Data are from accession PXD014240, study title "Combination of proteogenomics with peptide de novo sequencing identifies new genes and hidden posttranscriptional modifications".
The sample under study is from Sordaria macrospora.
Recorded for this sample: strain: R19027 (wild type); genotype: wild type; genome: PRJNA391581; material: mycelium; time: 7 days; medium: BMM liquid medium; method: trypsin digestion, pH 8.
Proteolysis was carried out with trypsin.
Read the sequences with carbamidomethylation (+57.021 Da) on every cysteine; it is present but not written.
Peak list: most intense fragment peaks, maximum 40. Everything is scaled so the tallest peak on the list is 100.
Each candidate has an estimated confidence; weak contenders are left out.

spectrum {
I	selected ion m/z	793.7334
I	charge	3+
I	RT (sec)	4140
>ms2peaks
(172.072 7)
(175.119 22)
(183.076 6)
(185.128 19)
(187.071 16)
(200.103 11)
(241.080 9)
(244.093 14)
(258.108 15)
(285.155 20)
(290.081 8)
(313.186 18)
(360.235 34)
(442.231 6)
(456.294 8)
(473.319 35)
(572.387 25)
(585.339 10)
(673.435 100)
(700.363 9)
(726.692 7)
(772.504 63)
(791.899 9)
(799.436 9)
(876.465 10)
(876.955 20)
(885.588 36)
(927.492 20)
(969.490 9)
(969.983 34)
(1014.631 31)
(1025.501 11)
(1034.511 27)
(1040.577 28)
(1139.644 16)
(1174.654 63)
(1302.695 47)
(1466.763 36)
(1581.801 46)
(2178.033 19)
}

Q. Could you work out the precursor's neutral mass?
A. Result 2378.178 Da; calc: (m/z − 1.00728) × 3.

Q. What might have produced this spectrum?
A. LAQEGEGLDYECELVTVIGKR
Probability correct: 99%

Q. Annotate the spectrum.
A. 673.435 [y6] | 772.504 [y7] | 1174.654 [y10] | 1581.801 [y13] | 1466.763 [y12] | 885.588 [y8] | 473.319 [y4] | 360.235 [y3] | 1014.631 [y9] | 572.387 [y5] | 175.119 [y1] | 185.128 [b2] | 2178.033 [y19-NH3] | 313.186 [b3] | 187.071 [internal-EG] | 258.108 [internal-QE] | 244.093 [internal-GEG] | 1025.501 [y18-NH3++] | 200.103 [internal-AQ] | 969.490 [y17++] | 456.294 [y4-NH3] | 290.081 [internal-EC] | 442.231 [b4]

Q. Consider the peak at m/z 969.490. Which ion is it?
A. Ion: y17++. m/z: 969.490. Corresponds to the last 17 residues (GEGLDYECELVTVIGKR), charge 2+.